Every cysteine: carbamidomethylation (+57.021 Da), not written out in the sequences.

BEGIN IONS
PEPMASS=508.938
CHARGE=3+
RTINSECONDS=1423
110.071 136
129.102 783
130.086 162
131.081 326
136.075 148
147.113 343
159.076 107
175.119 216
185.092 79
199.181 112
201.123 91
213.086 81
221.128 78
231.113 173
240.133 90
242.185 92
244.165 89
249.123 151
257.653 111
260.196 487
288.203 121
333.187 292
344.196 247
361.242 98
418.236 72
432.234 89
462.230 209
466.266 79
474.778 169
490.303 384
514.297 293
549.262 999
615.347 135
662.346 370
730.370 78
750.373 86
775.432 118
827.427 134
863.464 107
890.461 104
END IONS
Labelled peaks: y1 (175.12), y3 (333.19), y4 (462.23), y5 (549.26), y6 (662.35), y7 (775.43), y8 (890.46), b3 (344.20), b6 (750.37), b7 (863.46), b7^2+ (432.23), imm Y (136.08)
First choice: KSQKYDLLSEGTR
Confidence: firm
Alternatives: none
From protein: Obscurin (Obscn, A2AAJ9)
Likely interfering peptide: DKIHTTPDTPEIR [z=3] - y2 (288.20), y4 (514.30), y5 (615.35), y6 (730.37), y7 (827.43)

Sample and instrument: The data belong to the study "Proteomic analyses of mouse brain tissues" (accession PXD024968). Taxonomy: Mus musculus. For digestion, trypsin was used. Data were collected with HCD fragmentation on Q Exactive HF.